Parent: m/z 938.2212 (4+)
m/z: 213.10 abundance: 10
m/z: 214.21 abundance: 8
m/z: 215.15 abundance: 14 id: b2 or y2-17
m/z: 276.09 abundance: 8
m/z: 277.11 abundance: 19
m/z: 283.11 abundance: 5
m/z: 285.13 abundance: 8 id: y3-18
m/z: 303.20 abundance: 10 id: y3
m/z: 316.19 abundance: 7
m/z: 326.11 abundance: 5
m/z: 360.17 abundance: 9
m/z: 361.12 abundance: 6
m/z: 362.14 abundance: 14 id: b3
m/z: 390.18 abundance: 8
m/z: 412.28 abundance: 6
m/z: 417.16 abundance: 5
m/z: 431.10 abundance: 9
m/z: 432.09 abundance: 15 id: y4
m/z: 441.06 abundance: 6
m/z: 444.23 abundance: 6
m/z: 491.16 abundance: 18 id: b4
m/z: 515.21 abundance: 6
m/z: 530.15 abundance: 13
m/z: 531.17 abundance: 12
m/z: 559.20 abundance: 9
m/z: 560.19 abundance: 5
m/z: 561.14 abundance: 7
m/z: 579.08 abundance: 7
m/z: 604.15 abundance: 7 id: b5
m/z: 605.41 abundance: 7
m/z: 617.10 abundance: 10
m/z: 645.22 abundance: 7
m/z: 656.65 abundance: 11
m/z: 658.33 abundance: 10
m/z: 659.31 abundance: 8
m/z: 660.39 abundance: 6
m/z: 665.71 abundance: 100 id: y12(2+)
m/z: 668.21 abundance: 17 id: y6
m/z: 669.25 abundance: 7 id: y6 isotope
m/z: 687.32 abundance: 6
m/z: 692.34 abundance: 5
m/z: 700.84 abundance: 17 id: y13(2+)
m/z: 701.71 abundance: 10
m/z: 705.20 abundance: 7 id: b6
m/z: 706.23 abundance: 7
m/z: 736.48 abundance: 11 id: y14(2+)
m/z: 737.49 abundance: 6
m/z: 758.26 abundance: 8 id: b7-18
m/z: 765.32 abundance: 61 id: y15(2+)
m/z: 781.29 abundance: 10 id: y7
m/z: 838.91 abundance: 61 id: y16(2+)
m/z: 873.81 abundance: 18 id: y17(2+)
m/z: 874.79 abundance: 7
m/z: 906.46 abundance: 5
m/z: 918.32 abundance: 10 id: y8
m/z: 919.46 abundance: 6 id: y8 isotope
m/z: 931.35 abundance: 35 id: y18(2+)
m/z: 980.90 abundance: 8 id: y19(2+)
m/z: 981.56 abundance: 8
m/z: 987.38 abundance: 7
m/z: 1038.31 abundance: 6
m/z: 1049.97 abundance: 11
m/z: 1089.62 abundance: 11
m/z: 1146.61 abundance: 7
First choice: DVFELTAEDIKPFDAVVNAFGAAPGQEHLHVEAGR
Conf.: 0.99
Lower-ranked matches: none in contention
Theoretical neutral mass: 3748.8485 Da | Matched intensity: 58% | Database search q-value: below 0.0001 | Precursor neutral mass: 3748.856 Da | Residues whose order the peaks leave open: D1-F3, A7-V16, P24-E27, H30-V31, A33-R35

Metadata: The biological source of the sample is Bacillus subtilis subsp. subtilis NCIB 3610 = ATCC 6051 = DSM 10. Conditions of this sample: strain: NCIB 3610; material: pellicle biofilm cells; time: 32 h. Digestion: trypsin. Fragmentation technique: HCD. Fragment tolerance: 0.5 m/z.